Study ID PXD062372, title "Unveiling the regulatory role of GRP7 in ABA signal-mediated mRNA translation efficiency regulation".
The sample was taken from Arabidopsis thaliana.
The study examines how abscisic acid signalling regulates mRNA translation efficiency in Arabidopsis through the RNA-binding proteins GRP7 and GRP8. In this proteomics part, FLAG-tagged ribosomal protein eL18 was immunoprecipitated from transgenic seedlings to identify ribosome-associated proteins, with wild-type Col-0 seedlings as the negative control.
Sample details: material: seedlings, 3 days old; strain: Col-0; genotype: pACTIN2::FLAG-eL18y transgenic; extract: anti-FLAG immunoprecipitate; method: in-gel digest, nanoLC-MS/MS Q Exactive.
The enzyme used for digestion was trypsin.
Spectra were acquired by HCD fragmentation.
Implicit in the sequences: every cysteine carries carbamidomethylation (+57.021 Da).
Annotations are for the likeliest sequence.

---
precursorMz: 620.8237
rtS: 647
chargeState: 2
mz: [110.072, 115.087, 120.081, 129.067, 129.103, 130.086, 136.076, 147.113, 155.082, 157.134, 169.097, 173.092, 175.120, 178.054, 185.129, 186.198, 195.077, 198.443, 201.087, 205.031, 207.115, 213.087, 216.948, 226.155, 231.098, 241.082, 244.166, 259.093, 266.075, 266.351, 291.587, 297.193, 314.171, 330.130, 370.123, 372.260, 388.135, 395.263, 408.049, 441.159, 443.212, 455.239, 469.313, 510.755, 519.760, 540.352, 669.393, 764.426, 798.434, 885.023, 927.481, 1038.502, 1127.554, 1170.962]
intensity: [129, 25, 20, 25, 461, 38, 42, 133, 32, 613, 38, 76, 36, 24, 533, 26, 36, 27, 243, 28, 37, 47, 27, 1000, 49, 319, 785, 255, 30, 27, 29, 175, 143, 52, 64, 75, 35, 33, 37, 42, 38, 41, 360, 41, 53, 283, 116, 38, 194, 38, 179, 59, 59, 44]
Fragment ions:
ion	m/z
y1+ +K	147.113
y2+ +P	244.166
y3+ +K	372.260
y4+ +P	469.313
y5+ +A	540.352
y6+ +E	669.393
y7+ +E	798.434
y8+ +E	927.481
y10+ +AE	1127.554
b2+ +LA	185.129
b3+ +E	314.171
b4+ +E	443.212
y1-H2O+	129.103
y1-NH3+	130.086
y2-H2O+	226.155
y8-H2O++	455.239
y9-H2O+	1038.502
y9-H2O++	519.760
a2+	157.134
AP internal	169.097
AE-CO internal	173.092
AE internal	201.087
EE-CO internal	231.098
EE-H2O internal	241.082
EE internal	259.093
APK internal	297.193
AEE internal	330.130
EEE-H2O internal	370.123
EEE internal	388.135
Call: LAEEEEAPKPK (secure, 99%)
Modifications: none
Molecular formula: C54H89N13O20
Bonds covered: 10 of 10
From protein: Probable elongation factor 1-gamma 1 (At1g09640, O04487)
Residues: 243-253
Organism: Arabidopsis thaliana
Residues the ladder does not order: none